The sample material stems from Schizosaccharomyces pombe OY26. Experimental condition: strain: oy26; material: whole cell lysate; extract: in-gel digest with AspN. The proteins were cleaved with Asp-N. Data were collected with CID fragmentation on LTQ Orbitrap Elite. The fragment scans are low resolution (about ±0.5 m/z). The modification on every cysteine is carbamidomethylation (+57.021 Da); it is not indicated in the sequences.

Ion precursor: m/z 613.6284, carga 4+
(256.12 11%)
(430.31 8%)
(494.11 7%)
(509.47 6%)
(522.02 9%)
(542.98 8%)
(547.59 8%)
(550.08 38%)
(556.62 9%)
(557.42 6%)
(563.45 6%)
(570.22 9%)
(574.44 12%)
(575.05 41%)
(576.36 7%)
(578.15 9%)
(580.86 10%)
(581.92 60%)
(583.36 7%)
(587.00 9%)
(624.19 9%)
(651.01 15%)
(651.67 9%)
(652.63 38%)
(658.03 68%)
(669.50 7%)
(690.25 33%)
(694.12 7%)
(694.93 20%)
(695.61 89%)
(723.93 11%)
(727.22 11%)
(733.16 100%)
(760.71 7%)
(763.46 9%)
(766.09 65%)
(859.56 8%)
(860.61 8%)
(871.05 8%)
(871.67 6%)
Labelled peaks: 563.45 is y4, 859.56 is y7, 430.31 is y7²⁺, 651.01 is y11²⁺, 763.46 is y13²⁺, 509.47 is y13³⁺, 547.59 is y14³⁺, 871.05 is y15²⁺, 766.09 is y20³⁺, 256.12 is b3, 583.36 is b6, 576.36 is b11²⁺, 733.16 is b14²⁺, 723.93 is b14-H2O²⁺
Sequences that fit:
1) GVVLITKTNPKNAQKPAKLFRK 0.99
Modified residues: none
Elemental formula: C112H195N33O28
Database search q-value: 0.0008
From protein: Large ribosomal subunit protein eL28 (rpl44, O14069)
Position in protein: 63-84